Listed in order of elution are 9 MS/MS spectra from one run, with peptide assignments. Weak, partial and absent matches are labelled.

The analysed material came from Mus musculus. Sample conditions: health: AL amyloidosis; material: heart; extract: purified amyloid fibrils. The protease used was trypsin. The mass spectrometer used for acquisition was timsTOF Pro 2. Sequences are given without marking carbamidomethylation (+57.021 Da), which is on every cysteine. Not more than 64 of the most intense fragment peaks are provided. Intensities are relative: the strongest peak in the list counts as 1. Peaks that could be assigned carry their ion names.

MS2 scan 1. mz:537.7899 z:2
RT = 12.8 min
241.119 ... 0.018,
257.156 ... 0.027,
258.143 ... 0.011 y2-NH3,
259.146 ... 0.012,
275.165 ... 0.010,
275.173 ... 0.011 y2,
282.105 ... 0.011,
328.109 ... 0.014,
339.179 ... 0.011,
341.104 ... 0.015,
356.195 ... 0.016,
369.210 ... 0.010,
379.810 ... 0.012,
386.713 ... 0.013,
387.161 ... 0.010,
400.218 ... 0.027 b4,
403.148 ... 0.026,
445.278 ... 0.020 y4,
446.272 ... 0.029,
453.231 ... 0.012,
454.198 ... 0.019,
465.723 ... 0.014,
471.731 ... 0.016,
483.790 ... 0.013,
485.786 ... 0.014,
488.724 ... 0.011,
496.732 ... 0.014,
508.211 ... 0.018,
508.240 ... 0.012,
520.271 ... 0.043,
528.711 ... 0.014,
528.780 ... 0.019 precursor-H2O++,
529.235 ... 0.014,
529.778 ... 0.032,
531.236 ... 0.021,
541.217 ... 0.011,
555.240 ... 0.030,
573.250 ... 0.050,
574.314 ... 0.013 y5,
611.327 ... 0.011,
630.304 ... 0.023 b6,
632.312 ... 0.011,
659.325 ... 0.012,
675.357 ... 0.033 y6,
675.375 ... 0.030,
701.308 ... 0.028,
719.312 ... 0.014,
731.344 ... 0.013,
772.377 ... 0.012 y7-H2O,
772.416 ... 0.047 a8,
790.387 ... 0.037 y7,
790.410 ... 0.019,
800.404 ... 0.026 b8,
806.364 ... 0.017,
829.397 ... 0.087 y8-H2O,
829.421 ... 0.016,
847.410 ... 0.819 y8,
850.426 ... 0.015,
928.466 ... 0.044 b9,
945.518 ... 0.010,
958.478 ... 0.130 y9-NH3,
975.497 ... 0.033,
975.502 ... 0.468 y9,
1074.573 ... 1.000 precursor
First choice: VKGN(+0.98)TEGLQK
Probability: 99%
Modifications: deamidation on N4
Share of listed intensity explained: 77%
Residues whose order the peaks leave open: G7-L8

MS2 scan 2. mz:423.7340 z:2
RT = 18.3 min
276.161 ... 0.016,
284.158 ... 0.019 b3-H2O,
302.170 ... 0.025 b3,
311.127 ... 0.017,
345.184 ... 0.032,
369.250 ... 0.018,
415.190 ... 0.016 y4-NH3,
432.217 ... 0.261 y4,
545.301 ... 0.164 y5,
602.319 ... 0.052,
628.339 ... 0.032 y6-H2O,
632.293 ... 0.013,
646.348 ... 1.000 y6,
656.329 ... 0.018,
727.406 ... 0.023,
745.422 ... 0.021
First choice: ISTIERGA
Probability: 80%

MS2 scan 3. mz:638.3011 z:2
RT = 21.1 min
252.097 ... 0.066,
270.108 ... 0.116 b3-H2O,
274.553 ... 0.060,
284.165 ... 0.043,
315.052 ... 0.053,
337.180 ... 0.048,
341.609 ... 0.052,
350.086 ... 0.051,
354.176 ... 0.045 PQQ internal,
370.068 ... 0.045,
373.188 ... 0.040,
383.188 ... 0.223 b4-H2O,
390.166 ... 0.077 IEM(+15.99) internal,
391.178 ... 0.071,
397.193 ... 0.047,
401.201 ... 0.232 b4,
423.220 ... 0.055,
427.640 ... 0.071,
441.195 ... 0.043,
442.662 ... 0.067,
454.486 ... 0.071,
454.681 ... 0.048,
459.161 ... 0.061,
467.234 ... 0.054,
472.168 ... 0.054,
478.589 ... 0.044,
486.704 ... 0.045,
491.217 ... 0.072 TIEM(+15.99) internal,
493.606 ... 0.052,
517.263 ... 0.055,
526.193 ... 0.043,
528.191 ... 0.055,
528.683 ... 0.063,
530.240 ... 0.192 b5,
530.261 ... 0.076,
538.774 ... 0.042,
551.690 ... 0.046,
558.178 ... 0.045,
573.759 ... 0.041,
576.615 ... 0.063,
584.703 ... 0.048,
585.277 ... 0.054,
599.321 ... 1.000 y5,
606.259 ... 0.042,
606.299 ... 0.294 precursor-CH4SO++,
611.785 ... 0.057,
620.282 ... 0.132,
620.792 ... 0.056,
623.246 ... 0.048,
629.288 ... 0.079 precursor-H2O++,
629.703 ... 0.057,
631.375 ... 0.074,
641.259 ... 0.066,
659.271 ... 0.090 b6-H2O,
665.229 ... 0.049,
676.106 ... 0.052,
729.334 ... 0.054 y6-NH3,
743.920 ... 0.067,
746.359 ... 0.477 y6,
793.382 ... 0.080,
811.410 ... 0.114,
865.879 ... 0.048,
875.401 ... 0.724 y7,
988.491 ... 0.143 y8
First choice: (+27.99)-ASTIEM(+15.99)PQQAR
Probability: 35%

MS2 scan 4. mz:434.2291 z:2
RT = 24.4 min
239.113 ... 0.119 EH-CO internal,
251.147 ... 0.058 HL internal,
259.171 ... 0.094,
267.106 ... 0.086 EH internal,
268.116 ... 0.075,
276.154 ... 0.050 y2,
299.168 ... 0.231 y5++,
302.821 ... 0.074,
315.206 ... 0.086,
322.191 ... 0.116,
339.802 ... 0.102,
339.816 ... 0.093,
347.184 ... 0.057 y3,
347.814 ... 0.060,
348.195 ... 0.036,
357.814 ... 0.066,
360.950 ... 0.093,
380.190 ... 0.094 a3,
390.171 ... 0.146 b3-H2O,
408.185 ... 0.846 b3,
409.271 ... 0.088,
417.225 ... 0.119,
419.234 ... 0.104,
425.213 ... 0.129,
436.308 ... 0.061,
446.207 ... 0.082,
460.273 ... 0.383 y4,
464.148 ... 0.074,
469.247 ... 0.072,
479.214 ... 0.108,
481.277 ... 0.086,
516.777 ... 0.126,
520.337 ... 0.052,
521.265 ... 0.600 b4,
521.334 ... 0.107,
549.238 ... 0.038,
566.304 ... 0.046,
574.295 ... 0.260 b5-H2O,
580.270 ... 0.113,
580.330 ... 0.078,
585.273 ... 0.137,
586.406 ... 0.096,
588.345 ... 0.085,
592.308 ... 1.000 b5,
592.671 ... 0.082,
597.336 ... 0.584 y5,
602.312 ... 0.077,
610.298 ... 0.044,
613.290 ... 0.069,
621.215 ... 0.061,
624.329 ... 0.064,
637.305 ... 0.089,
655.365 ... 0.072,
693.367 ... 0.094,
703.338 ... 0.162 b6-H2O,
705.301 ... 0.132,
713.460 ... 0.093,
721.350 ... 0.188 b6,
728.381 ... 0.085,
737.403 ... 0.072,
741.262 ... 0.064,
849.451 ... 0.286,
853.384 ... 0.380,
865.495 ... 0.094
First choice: (+27.99)-LEHLAEK
Probability: 80%

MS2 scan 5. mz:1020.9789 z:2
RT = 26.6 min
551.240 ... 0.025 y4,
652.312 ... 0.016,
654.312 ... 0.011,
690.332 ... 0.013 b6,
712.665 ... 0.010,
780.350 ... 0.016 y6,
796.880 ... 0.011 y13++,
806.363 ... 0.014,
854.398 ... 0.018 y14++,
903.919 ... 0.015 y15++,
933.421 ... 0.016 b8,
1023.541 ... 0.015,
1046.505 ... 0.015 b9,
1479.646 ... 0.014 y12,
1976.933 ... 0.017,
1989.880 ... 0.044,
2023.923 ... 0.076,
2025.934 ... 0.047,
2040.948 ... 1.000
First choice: YAVDLQDQINTQTQEM(+15.99)K
Probability: 90%
Modifications: oxidation on M16
Share of listed intensity explained: 10%
Specificity: one end was not made by the enzyme
Residues whose order the peaks leave open: Y1-A2, D7-Q8, N10-T11, Q12-T13, Q14-K17

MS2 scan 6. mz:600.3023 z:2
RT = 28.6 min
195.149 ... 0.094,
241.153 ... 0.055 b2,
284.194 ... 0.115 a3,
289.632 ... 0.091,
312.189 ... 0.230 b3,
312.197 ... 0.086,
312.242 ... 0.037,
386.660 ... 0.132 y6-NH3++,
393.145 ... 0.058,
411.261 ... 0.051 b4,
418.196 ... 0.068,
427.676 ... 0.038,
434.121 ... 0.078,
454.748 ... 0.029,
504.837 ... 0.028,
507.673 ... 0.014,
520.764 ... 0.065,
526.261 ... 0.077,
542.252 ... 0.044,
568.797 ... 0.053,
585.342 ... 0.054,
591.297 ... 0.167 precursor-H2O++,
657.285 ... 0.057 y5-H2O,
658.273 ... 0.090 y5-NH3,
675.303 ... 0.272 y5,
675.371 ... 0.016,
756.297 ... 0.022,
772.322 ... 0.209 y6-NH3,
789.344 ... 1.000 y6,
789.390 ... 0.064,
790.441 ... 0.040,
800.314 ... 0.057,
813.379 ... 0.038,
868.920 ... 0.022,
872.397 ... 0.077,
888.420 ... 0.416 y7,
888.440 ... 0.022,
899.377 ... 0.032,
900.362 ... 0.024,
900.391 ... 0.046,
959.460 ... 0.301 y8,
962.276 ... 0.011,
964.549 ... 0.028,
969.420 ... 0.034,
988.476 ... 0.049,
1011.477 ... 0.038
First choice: (+27.99)-VLAVNQENER
Probability: 40%

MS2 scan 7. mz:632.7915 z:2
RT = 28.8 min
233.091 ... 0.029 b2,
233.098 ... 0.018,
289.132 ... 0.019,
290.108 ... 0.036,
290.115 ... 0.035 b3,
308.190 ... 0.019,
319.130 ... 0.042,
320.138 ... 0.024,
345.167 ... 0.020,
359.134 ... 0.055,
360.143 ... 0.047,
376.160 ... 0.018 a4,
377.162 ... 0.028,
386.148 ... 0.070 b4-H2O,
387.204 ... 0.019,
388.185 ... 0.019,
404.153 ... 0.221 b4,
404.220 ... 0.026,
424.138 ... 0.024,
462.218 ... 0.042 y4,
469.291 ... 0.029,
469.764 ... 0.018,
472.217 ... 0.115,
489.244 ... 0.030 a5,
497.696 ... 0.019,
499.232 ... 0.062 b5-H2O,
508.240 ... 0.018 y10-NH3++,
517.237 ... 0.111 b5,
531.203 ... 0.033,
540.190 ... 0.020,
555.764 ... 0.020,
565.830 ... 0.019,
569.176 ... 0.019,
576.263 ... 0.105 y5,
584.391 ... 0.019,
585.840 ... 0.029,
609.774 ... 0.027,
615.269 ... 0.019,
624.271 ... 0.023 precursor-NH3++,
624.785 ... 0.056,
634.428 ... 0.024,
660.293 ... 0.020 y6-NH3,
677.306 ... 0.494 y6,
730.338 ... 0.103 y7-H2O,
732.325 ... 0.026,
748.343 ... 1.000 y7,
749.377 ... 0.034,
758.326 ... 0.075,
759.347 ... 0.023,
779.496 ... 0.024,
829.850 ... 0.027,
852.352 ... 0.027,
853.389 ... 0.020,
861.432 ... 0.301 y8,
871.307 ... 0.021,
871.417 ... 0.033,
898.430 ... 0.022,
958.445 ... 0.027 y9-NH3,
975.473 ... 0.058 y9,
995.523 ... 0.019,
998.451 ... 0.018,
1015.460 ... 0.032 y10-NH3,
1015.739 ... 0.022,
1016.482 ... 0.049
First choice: (+27.99)-GFGNIATNEDAK
Probability: 85%
Modifications: formylation on the N-terminus
Share of listed intensity explained: 68%
Residues whose order the peaks leave open: G1-F2, E9-K12

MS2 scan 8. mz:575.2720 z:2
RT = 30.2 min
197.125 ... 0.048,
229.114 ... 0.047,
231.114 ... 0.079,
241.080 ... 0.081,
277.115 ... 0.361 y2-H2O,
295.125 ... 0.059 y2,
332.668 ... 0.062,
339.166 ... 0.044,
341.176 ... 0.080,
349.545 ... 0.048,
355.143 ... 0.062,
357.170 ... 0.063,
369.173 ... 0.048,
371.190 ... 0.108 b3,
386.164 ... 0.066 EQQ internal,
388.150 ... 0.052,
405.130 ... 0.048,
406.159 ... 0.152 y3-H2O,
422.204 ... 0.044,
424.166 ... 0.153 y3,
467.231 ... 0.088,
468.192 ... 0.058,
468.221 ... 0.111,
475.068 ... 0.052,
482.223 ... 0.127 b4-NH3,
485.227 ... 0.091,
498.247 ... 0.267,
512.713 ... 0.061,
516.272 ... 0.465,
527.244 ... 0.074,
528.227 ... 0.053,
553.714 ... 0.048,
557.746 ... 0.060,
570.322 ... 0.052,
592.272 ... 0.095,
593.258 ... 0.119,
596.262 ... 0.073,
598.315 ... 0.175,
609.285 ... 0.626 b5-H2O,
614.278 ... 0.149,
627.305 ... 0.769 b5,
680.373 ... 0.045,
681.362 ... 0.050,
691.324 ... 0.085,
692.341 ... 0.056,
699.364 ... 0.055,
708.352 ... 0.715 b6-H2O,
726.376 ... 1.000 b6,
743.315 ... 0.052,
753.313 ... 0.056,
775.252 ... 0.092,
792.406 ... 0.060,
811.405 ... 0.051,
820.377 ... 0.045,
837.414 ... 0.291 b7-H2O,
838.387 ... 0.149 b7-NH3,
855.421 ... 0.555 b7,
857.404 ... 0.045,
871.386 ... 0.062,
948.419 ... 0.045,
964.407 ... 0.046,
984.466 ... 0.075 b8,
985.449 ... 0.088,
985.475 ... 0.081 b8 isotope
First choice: QLEQQVEEF
Probability: 99%
Modifications: none
Share of listed intensity explained: 58%
Specificity: one end was not made by the enzyme
Residues whose order the peaks leave open: Q1-E3

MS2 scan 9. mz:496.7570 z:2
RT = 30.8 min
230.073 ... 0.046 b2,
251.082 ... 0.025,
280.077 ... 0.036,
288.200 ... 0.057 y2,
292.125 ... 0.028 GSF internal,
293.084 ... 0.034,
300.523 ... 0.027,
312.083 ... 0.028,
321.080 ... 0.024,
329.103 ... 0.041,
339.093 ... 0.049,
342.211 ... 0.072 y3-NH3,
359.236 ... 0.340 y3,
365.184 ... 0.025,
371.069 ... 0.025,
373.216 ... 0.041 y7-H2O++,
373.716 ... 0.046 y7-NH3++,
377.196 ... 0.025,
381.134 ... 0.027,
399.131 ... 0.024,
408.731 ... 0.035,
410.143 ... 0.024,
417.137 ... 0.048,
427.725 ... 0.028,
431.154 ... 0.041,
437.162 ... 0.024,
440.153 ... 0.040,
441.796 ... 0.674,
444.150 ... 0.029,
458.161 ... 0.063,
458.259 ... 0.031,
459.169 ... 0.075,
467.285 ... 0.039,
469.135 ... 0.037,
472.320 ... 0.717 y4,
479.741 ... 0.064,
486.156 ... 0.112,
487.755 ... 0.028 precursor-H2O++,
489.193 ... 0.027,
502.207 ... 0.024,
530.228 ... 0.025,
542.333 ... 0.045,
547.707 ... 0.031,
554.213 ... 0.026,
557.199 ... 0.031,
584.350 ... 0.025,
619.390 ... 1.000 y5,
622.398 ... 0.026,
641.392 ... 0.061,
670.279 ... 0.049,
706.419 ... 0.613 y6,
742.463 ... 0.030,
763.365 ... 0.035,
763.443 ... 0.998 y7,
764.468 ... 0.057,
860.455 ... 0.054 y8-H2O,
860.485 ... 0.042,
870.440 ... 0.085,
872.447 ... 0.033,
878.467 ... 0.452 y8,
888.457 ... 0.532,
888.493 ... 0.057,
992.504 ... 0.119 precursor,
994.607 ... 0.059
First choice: NN(+0.98)GSFLAIR
Probability: 99%
Modifications: deamidation on N2
Share of listed intensity explained: 60%
Residues whose order the peaks leave open: I8-R9